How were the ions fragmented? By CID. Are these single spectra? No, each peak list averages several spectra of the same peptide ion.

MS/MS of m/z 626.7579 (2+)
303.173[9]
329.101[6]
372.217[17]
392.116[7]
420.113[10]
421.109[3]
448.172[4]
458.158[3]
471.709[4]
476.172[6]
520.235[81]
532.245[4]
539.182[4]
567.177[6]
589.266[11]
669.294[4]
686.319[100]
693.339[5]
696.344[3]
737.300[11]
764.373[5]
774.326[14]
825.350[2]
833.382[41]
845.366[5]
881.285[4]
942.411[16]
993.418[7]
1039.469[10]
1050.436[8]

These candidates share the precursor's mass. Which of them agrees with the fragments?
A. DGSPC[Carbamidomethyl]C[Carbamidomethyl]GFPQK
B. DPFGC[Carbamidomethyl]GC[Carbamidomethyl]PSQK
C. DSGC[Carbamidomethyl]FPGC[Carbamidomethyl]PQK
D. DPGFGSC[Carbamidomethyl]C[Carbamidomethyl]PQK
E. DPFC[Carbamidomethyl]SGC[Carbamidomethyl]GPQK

DSGC[Carbamidomethyl]FPGC[Carbamidomethyl]PQK (C). Matched b and y fragment ions: 3 for A, 0 for B, 10 for C, 3 for D and 3 for E.

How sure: almost certain, 99%
Peak identities: 372.22: y3; 392.12: a4; 420.11: b4; 532.25: y4; 539.18: a5; 567.18: b5; 589.27: y5; 669.29: y6-NH3; 686.32: y6; 833.38: y7; 881.29: b8; 993.42: y8; 1050.44: y9